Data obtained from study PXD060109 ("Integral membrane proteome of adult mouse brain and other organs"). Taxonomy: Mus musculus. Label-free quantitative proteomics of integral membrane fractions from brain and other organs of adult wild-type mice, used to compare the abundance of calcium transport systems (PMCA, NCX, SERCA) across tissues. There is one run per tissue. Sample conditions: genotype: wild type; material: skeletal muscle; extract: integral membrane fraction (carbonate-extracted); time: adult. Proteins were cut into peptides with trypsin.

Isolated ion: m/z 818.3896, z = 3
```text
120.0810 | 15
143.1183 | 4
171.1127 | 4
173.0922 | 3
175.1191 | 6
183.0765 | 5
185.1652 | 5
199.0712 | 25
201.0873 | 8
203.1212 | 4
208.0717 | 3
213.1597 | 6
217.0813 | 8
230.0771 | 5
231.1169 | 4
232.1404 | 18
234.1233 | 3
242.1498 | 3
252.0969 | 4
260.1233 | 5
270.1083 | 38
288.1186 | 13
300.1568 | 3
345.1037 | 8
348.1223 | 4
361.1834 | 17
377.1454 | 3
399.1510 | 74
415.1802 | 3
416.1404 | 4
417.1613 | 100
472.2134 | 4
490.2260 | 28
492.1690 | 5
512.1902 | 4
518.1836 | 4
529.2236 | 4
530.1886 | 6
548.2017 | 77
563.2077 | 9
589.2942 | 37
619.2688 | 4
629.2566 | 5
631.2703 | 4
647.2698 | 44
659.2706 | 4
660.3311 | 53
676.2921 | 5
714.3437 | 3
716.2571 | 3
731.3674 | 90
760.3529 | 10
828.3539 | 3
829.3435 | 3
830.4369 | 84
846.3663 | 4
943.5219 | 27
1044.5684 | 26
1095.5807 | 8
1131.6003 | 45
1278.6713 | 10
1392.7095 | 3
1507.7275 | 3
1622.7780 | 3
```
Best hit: [Formyl]-TASEMVLADDNFSTIVAAVEEGR
Assignment confidence: 0.90
Elemental formula: C103H165N27O40S | Error: +1.7 ppm | Matched intensity: 93% | Cleavages seen: 21 of 22 | Precursor neutral mass: 2452.147 Da | Order taken from the database: T1-A2
Assignments:
  120.08 imm. F
  143.12 int VA-CO
  171.11 int VA
  173.09 a2
  175.12 y1
  183.08 b2-H2O
  185.17 int VL-CO
  199.07 int SE-H2O
  201.09 b2
  203.12 int MV-CO
  213.16 int VL
  217.08 int SE
  230.08 int DN
  231.12 int MV
  232.14 y2
  242.15 int VAA
  260.12 a3
  270.11 b3-H2O
  288.12 b3
  300.16 int LAD
  345.10 int DDN
  348.12 int SEM
  361.18 y3
  377.15 int DNF
  399.15 b4-H2O
  415.18 int LADD
  416.14 int ADDN
  417.16 b4
  472.21 y4-H2O
  490.23 y4
  492.17 int DDNF
  530.19 b5-H2O
  548.20 b5
  589.29 y5
  629.26 b6-H2O
  647.27 b6
  660.33 y6
  714.34 y7-NH3
  731.37 y7
  760.35 b7
  830.44 y8
  943.52 y9
  1044.57 y10
  1131.60 y11
  1278.67 y12
  1392.71 y13
  1507.73 y14
  1622.78 y15